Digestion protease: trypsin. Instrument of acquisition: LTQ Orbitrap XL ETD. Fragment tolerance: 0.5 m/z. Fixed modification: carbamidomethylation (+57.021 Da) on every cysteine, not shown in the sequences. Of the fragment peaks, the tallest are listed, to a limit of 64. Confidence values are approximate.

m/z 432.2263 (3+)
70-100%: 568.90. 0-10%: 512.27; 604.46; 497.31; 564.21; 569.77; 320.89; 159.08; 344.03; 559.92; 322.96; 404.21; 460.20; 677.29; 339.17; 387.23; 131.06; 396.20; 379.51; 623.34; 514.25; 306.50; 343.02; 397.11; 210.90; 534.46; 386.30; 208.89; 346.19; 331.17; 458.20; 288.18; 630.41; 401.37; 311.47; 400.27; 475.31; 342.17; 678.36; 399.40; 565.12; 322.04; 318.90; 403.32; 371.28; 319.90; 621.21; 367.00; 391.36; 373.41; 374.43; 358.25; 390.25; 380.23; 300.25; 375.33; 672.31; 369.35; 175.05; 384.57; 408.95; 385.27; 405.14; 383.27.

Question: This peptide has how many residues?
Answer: 11 residues long.

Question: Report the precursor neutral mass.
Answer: The calculation (m/z − 1.00728) × 3 returns 1293.657 Da.

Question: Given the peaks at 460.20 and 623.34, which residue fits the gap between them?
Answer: The gap equals 163.14 and corresponds to tyrosine (Y), which has a residue mass of 163.06.

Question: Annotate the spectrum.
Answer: 568.90 (y(9)²⁺); 512.27 (y(8)²⁺); 604.46 (y(10)²⁺); 159.08 (b(2)); 460.20 (y(4)); 623.34 (y(5))

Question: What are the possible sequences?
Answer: SAIREDYEALK
Probability correct: 99%

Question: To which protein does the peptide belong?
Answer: Succinate dehydrogenase flavoprotein subunit (TCDM_04262, V5BR79), residues 135 to 145.

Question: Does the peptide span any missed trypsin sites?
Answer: Yes: after R4 (1 in all).